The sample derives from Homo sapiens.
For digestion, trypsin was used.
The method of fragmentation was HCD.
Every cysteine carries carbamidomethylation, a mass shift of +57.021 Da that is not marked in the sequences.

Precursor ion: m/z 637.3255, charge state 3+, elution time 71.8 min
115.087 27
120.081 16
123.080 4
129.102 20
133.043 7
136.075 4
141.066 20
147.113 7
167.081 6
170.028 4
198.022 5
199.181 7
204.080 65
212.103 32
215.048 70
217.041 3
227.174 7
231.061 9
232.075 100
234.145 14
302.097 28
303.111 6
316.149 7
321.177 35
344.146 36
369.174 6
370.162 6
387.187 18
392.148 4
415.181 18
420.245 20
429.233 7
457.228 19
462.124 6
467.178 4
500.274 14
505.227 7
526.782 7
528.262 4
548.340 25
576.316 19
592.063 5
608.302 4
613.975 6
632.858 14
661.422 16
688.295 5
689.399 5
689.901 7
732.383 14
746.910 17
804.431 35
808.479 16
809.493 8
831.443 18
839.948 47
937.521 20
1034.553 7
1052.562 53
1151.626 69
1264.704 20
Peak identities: 120.081 -> imm. F, 129.102 -> y1-H2O, 133.043 -> imm. C(cam), 147.113 -> y1, 199.181 -> LL-CO internal, 204.080 -> a2, 227.174 -> LL internal, 231.061 -> N[+0.9840]D internal, 232.075 -> b2, 234.145 -> y2, 302.097 -> AN[+0.9840]D internal, 303.111 -> b3, 321.177 -> y3, 344.146 -> N[+0.9840]DL internal, 415.181 -> AN[+0.9840]DL internal, 420.245 -> y4, 457.228 -> N[+0.9840]DLL internal, 462.124 -> CAN[+0.9840]D internal, 505.227 -> DEFL internal, 526.782 -> y9++, 548.340 -> y5, 576.316 -> y10++, 632.858 -> y11++, 661.422 -> y6, 689.399 -> y12++, 689.901 -> y12++ iso1, 746.910 -> y13++, 804.431 -> y14++, 808.479 -> y7, 831.443 -> y15-NH3++, 839.948 -> y15++, 937.521 -> y8, 1034.553 -> y9-H2O, 1052.562 -> y9, 1151.626 -> y10, 1264.704 -> y11
Peptide candidates:
* ACAN[+0.9840]DLLVDEFLKVSSK (prob. 0.99)
Error: +2.3 ppm; Backbone bonds with an ion: 15 of 16; From protein: Mitogen-activated protein kinase kinase kinase 5 (MAP3K5, Q99683); Location: 927-943; Protein's organism: Homo sapiens; Measured neutral mass: 1908.955 Da